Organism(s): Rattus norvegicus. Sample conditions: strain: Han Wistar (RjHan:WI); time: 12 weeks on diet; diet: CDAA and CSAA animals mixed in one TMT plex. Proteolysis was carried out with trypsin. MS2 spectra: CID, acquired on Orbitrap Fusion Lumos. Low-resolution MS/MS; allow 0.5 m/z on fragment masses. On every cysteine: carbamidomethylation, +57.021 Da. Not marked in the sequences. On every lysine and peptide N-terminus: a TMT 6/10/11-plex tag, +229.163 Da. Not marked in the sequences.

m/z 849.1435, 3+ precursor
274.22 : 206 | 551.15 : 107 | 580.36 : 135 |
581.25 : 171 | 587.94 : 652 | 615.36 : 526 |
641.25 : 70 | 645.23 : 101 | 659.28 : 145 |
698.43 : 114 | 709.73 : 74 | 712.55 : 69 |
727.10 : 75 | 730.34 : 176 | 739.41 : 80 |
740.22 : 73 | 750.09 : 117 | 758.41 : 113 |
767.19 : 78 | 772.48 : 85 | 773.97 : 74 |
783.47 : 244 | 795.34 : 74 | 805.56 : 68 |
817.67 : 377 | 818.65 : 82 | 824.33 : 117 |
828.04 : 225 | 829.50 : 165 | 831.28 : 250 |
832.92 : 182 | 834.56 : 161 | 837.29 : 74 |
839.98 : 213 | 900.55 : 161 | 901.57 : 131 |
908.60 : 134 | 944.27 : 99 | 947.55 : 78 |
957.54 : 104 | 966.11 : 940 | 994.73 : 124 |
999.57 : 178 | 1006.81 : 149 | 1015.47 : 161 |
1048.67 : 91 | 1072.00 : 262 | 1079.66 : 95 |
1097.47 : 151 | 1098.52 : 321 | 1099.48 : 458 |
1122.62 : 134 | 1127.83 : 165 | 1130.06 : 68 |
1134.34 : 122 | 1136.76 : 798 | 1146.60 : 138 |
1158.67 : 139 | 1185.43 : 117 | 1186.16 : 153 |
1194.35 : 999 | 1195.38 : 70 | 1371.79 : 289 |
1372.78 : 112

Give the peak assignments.
274.22,y2+
615.36,y5+
730.34,y6+
817.67,y7+
587.94,y8++
709.73,y10++
773.97,y11++
944.27,y15++
994.73,y16++
1079.66,y18++
1130.06,y19++
659.28,b5+
829.50,b7+
900.55,b8+
999.57,b9+
1371.79,b12+
966.11,b15++
1015.47,b16++
1072.00,b17++
1136.76,b18++
1186.16,b19++
641.25,b5-H2O+
1006.81,b16-H2O++
908.60,y14++ or b14++
1127.83,b18-H2O++ or b10+
818.65,y7+ isotope
1372.78,b12+ isotope

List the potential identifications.
GTGLTAVAVQEDKSDVIEVR
Posterior probability: 99%
Could also be: none close